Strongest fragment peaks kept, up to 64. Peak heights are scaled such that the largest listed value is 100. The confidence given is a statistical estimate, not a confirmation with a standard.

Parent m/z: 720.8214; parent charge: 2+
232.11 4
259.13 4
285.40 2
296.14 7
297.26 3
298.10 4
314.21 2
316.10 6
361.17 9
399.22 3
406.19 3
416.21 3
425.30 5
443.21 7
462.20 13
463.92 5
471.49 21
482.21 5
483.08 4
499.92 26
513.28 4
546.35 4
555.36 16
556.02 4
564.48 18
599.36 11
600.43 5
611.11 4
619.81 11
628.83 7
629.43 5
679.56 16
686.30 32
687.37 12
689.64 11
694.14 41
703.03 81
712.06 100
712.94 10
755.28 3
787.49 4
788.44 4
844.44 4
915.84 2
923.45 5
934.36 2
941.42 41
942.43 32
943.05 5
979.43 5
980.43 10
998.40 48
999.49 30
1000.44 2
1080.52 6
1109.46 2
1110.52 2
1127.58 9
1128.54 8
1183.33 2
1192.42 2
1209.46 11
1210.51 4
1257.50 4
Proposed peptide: (+26.02)-GTEEGPGTSHTEGR (80%)
Neutral mass: 1439.628 Da
Ion assignments: 232.11 -> y2; 296.14 -> b3-H2O; 314.21 -> b3; 361.17 -> y3; 443.21 -> b4; 462.20 -> y4; 471.49 -> y9++; 482.21 -> b5-H2O; 499.92 -> y10++; 555.36 -> y11-H2O++; 564.48 -> y11++; 599.36 -> y5; 600.43 -> y5 iso1; 619.81 -> y12-H2O++; 628.83 -> y12++; 679.56 -> y13++; 686.30 -> y6; 687.37 -> y6 iso1; 712.06 -> parent-H2O++; 755.28 -> b8; 787.49 -> y7; 844.44 -> y8; 923.45 -> y9-H2O; 941.42 -> y9; 979.43 -> b10; 980.43 -> y10-H2O; 998.40 -> y10; 999.49 -> y10 iso1; 1080.52 -> b11; 1109.46 -> y11-H2O; 1127.58 -> y11; 1128.54 -> y11 iso1; 1209.46 -> b12; 1210.51 -> b12 iso1

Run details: The origin of the sample is Homo sapiens. Recorded for this sample: strain: MCF-7; material: cells; extract: immunoprecipitate, in-gel trypsin digest. Digestion protease: trypsin. MS2 resolution: low (0.5 m/z tolerance).